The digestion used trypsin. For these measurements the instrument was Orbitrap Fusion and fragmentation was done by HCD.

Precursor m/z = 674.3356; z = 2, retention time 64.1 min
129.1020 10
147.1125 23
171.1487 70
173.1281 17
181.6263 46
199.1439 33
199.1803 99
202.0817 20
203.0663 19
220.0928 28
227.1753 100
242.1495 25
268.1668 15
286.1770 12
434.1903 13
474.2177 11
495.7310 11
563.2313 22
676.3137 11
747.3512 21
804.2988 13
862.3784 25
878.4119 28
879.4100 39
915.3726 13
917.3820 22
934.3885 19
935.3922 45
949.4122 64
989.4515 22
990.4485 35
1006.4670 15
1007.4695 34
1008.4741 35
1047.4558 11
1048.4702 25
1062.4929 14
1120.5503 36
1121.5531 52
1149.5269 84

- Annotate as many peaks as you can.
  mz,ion
147.1125,y1 +K
434.1903,y4 +DDG
563.2313,y5 +E
676.3137,y6 +I
747.3512,y7 +A
862.3784,y8 +D
949.4122,y9 +S
1062.4929,y10 +L
1149.5269,y11 +S
199.1439,b2 +VV
286.1770,b3 +S
129.1020,y1-H2O
268.1668,b3-H2O
171.1487,a2

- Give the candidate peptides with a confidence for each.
  VVSLSDAIEDDGK
Assignment confidence: confident

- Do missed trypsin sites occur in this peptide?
  No site was missed.